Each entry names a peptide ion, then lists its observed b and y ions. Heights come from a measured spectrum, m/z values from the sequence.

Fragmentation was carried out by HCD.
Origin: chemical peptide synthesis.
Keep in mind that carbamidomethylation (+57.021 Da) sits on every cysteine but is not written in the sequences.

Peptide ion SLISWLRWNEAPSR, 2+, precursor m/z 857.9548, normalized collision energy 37
175.119	59	y_1+
201.123	87	b_2+
262.151	4	y_2+
314.207	21	b_3+
359.204	35	y_3+
401.239	15	b_4+
430.241	100	y_4+
508.257	3	y_8++
559.283	10	y_5+
564.799	4	y_9++
587.319	4	b_5+
657.839	7	y_10++
673.326	19	y_6+
700.403	3	b_6+
701.355	8	y_11++
757.897	4	y_12++
814.439	4	y_13++
856.504	14	b_7+
859.406	49	y_7+
1015.507	4	y_8+
1042.583	3	b_8+
1128.591	8	y_9+
1156.626	13	b_9+
1285.669	54	b_10+
1356.706	24	b_11+
1540.791	5	b_13+

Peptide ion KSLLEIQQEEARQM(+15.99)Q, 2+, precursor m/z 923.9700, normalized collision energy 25
147.076	8	y_1+
216.134	8	b_2+
294.112	16	y_2+
329.218	12	b_3+
422.170	13	y_3+
442.302	24	b_4+
571.345	42	b_5+
578.271	25	y_4+
649.309	37	y_5+
684.429	47	b_6+
777.418	21	b_13++
778.351	30	y_6+
812.488	26	b_7+
816.406	7	y_13++
850.935	100	b_14++
907.394	34	y_7+
940.546	16	b_8+
1035.452	36	y_8+
1069.589	14	b_9+
1163.511	45	y_9+
1198.631	15	b_10+
1269.668	9	b_11+
1276.595	27	y_10+
1405.638	15	y_11+
1425.770	6	b_12+
1518.722	6	y_12+

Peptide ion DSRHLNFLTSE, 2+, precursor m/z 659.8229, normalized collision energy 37
148.060	17	y_1+
203.066	1	b_2+
235.092	27	y_2+
305.159	7	b_5++
336.140	5	y_3+
359.167	10	b_3+
362.180	100	b_6++
435.714	47	b_7++
449.224	1	y_4+
492.257	4	b_8++
496.226	14	b_4+
542.780	1	b_9++
586.296	1	b_10++
609.310	12	b_5+
723.353	26	b_6+
870.422	18	b_7+
983.506	6	b_8+
1084.553	1	b_9+
1171.585	1	b_10+

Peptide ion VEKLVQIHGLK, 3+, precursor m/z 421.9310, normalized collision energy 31
147.113	88	y_1+
227.642	9	y_4++
229.118	50	b_2+
260.197	14	y_2+
317.218	53	y_3+
348.214	12	y_6++
349.216	10	b_6++
357.213	12	b_3+
397.748	21	y_7++
454.277	75	y_4+
454.290	75	y_8++
470.297	12	b_4+
518.337	100	y_9++
567.361	47	y_5+
582.859	48	y_10++
695.420	48	y_6+
794.488	72	y_7+
907.572	46	y_8+

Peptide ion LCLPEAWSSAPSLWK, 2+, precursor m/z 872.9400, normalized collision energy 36
147.113	6	y_1+
274.122	100	b_2+
333.192	25	y_2+
387.206	4	b_3+
438.235	2	y_8++
446.276	9	y_3+
484.259	7	b_4+
533.308	4	y_4+
630.361	74	y_5+
679.841	3	y_12++
684.339	3	b_6+
701.398	14	y_6+
788.430	15	y_7+
875.462	27	y_8+
1061.542	15	y_9+
1132.579	13	y_10+
1261.621	5	y_11+
1358.674	25	y_12+
1471.758	2	y_13+

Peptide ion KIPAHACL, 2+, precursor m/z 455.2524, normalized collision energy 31
132.102	1	y_1+
242.186	12	b_2+
274.171	2	b_5++
292.133	9	y_2+
309.690	2	b_6++
334.663	6	y_6++
363.170	3	y_3+
389.705	2	b_7++
500.229	24	y_4+
547.335	2	b_5+
571.266	6	y_5+
618.372	2	b_6+
668.318	100	y_6+
781.403	7	y_7+

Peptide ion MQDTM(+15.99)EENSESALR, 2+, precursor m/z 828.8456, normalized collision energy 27
175.119	35	y_1+
260.106	95	b_2+
288.203	13	y_2+
359.240	13	y_3+
375.133	39	b_3+
446.272	32	y_4+
476.181	19	b_4+
575.315	17	y_5+
623.216	13	b_5+
662.347	34	y_6+
699.296	5	y_12++
752.259	7	b_6+
763.325	14	y_13++
776.390	49	y_7+
881.302	9	b_7+
905.432	49	y_8+
995.344	7	b_8+
1034.475	54	y_9+
1181.510	35	y_10+
1282.558	34	y_11+
1397.585	100	y_12+

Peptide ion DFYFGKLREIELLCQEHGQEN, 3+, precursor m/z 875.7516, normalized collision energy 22
133.061	56	y_1+
263.103	72	b_2+
426.166	64	b_3+
699.856	60	b_11++
756.398	78	b_12++
812.940	95	b_13++
871.435	54	b_7+
934.452	61	y_15++
1001.374	65	y_8+
1027.010	84	y_17++
1027.536	72	b_8+
1090.036	78	b_17++
1100.544	84	y_18++
1118.546	34	b_18++
1182.076	45	y_19++
1182.576	100	b_19++
1247.097	68	b_20++

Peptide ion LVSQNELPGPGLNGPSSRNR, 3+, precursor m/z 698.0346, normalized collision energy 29
213.160	10	b_2+
300.192	2	b_3+
428.250	1	b_4+
542.293	2	b_5+
577.805	3	y_11++
606.316	4	y_12++
654.842	100	y_13++
671.336	3	b_6+
711.384	27	y_14++
775.905	12	y_15++
832.927	30	y_16++
896.956	7	y_17++
940.472	51	y_18++
990.006	2	y_19++

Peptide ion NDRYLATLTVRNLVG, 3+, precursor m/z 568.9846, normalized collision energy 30
175.108	14	y_2+
417.709	8	b_7++
549.242	4	b_4+
558.336	8	y_5+
652.359	8	b_11++
657.404	14	y_6+
662.326	10	b_5+
709.381	82	b_12++
733.363	20	b_6+
758.452	37	y_7+
765.923	100	b_13++
834.410	25	b_7+
871.536	10	y_8+
947.495	7	b_8+
972.584	6	y_9+

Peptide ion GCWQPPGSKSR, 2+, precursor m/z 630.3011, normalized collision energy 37
175.119	5	y_1+
218.059	27	b_2+
262.151	2	y_2+
316.180	7	y_6++
364.706	11	y_7++
390.246	2	y_3+
404.139	6	b_3+
477.278	2	y_4+
534.299	7	y_5+
631.352	23	y_6+
728.405	100	y_7+
856.464	8	y_8+
1042.543	6	y_9+

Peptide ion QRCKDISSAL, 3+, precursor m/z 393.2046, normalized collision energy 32
132.102	100	y_1+
203.139	11	y_2+
285.167	11	b_2+
344.663	24	b_5++
401.205	7	b_6++
444.721	5	b_7++
445.198	11	b_3+
488.237	4	b_8++
523.756	3	b_9++
573.293	8	b_4+
688.320	40	b_5+
801.404	8	b_6+
888.436	3	b_7+

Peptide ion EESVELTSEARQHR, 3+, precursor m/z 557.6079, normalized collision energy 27
175.119	4	y_1+
259.092	5	b_2+
442.228	10	y_7++
492.752	31	y_8++
549.294	52	y_9++
613.815	100	y_10++
663.350	18	y_11++
706.866	54	y_12++